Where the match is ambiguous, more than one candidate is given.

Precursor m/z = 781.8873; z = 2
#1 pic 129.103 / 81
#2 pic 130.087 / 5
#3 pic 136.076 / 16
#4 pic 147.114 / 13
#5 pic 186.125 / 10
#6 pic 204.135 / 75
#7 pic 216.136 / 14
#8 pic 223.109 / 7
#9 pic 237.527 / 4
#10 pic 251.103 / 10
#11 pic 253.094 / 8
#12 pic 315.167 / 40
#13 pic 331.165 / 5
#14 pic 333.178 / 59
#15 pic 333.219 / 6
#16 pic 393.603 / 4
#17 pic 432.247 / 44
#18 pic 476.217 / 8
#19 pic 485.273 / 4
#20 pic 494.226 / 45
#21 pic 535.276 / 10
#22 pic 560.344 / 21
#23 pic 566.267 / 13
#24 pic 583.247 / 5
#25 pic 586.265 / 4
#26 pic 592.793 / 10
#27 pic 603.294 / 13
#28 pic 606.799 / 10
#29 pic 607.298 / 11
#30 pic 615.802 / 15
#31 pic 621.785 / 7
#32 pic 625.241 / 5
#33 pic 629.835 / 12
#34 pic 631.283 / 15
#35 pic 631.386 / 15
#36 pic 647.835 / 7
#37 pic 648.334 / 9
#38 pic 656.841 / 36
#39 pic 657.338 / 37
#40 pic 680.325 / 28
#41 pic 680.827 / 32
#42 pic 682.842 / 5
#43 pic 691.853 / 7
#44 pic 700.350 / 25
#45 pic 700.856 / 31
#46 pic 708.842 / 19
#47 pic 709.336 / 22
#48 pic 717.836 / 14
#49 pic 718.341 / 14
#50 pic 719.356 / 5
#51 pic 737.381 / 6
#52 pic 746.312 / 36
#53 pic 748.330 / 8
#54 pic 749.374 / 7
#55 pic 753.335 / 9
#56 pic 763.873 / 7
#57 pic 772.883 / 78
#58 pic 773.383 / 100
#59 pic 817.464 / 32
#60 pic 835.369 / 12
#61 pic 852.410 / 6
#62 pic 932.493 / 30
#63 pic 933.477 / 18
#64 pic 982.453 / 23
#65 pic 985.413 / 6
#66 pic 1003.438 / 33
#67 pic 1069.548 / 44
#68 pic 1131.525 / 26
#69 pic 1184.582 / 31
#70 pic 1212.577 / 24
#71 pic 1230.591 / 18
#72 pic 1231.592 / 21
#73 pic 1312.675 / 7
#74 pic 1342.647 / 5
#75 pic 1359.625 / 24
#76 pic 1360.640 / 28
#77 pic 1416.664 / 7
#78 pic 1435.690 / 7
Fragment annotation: 147.114 = y1 +K | 204.135 = y2 +G | 333.178 = y3 +E | 432.247 = y4 +V | 560.344 = y5 +K | 631.386 = y6 +A | 817.464 = y7 +W | 932.493 = y8 +D | 1069.548 = y9 +H | 535.276 = y9^2+ | 1184.582 = y10 +D | 592.793 = y10^2+ | 1312.675 = y11 +K | 656.841 = y11^2+ | 700.350 = y12^2+ +S | 251.103 = b2 +YS | 494.226 = b4 +KD | 631.283 = b5 +H | 746.312 = b6 +D | 1003.438 = b8 +WA | 1131.525 = b9 +K | 566.267 = b9^2+ | 1230.591 = b10 +V | 615.802 = b10^2+ | 1359.625 = b11 +E | 680.325 = b11^2+ | 1416.664 = b12 +G | 708.842 = b12^2+ | 129.103 = y1-18 | 130.087 = y1-17 | 186.125 = y2-18 | 315.167 = y3-18 | 647.835 = y11-18^2+ | 648.334 = y11-17^2+ | 691.853 = y12-17^2+ | 476.217 = b4-18 | 985.413 = b8-18 | 1212.577 = b10-18 | 606.799 = b10-18^2+ | 607.298 = b10-17^2+ | 223.109 = a2 | 603.294 = a5 | 772.883 = p-18^2+ | 773.383 = p-17^2+ | 216.136 = internal SK | 253.094 = internal DH | 331.165 = internal SKD | 136.076 = Y immonium | 657.338 = y11^2+ M+1 | 680.827 = b11^2+ M+1 | 700.856 = y12^2+ M+1 | 1231.592 = b10 M+1
Possible identities:
  YSKDHDWAKVEGK | confident
Precursor error: +4.8 ppm; Matched intensity: 84%; Cleavages seen: 12 of 12; Source protein: Glycine cleavage system H protein (gcvH, A0A8S0VYB5); Residues: 9-21; Order taken from the database: none

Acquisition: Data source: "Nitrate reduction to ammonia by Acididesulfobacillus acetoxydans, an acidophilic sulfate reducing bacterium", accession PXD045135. Sample: Acididesulfobacillus acetoxydans. The sample: strain: DSM 29876; material: cells; medium: anoxic basal medium with glycerol and yeast extract; time: mid-exponential phase; treatment: nitrate as electron acceptor (20 mM nitrate). Proteins were proteolysed with trypsin. MS instrument: Orbitrap Exploris 480 | fragmentation: HCD.